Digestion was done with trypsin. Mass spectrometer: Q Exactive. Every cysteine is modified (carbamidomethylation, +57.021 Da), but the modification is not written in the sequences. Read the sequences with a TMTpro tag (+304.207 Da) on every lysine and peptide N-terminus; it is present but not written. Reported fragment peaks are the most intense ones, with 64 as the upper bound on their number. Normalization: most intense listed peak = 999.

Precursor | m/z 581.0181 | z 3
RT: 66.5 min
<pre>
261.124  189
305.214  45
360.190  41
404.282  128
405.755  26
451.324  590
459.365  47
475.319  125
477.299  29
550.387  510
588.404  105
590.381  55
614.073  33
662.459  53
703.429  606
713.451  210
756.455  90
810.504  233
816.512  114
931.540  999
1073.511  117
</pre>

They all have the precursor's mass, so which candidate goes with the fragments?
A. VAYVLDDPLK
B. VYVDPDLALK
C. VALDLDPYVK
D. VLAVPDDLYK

C, namely VALDLDPYVK. Matched b and y fragment ions: 3 for A, 2 for B, 11 for C and 3 for D.

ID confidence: 99%
Ion assignments: 931.540 b6, 703.429 b4, 451.324 y1, 550.387 y2, 810.504 y4, 713.451 y3, 261.124 int PY, 404.282 b1, 475.319 b2, 816.512 b5, 588.404 b3, 305.214 intact tag, 360.190 int PYV, 405.755 y4++